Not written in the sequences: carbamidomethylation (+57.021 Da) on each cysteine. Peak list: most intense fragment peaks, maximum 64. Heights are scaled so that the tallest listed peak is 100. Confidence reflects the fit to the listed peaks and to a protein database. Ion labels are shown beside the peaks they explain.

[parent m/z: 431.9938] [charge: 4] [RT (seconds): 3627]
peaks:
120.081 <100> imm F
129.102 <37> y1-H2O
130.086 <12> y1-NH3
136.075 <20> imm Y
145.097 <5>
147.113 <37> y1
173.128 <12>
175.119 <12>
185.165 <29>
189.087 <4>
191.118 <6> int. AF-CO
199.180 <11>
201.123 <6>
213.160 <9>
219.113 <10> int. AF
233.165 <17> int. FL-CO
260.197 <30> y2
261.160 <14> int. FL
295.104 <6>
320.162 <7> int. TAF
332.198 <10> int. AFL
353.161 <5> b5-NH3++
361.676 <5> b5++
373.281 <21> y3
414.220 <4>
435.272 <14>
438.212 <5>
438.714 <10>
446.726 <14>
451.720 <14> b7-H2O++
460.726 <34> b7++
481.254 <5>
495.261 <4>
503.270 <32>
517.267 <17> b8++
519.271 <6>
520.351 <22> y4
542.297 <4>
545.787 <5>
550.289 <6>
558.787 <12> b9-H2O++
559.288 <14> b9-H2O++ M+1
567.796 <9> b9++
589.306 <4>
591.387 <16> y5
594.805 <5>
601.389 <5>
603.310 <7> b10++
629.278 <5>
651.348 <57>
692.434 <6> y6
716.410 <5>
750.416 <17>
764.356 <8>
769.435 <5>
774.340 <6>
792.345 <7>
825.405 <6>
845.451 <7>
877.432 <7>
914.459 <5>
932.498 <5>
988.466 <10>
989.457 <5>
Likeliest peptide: KYNCRPTITAFLIK
Certainty: 0.99
Not ruled out: n/a
Mods: only the fixed ones
Error: +1.0 ppm
Bond coverage: 8 of 13
Taxon: Toxoplasma gondii
Observed mass: 1723.946 Da

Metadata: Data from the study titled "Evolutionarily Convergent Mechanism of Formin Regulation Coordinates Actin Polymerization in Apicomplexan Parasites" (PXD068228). Sample: Toxoplasma gondii ME49. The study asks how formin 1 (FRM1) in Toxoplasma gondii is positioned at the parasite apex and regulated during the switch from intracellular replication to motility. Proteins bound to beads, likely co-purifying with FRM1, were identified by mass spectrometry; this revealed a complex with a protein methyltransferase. Recorded for this sample: strain: ME49; extract: in-gel tryptic digest. Peptides were generated by digestion with trypsin. Tandem mass spectra were obtained on Orbitrap Eclipse.